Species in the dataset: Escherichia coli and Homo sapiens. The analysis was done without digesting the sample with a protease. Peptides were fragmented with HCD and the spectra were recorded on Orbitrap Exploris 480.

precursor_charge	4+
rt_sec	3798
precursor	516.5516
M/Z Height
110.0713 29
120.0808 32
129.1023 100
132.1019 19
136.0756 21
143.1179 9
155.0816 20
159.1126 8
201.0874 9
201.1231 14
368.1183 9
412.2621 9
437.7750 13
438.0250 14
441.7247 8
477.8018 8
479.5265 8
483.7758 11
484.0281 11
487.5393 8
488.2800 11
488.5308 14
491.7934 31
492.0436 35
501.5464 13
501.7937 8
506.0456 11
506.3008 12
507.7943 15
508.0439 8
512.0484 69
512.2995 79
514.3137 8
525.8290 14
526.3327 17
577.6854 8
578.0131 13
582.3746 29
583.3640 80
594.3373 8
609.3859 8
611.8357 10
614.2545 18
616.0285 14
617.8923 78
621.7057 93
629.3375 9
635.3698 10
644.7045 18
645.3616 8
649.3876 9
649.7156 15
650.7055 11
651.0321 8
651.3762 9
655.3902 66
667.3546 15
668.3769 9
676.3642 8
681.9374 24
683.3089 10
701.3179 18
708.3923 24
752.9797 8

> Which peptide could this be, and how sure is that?
[Acetyl]-GTDSRAAKALLARARTLHL (high, 99%)

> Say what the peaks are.
y1 (132.1019), y9++ (525.8290), y10++ (582.3746), y11++ (617.8923), y11+++ (412.2621), y12++ (681.9374), y14++ (752.9797), y16+++ (583.3640), y16++++ (437.7750), y17+++ (621.7057), y18+++ (655.3902), y18++++ (491.7934), b2 (201.0874), b7 (701.3179), b18+++ (644.7045), y11-NH3++ (609.3859), b7-H2O (683.3089), b9-H2O++ (441.7247), b13-H2O++ (668.3769), p-H2O++++ (512.0484), p-NH3++++ (512.2995), imm(H) (110.0713), y16++++ isotope (438.0250), y18++++ isotope (492.0436), y9++ isotope (526.3327)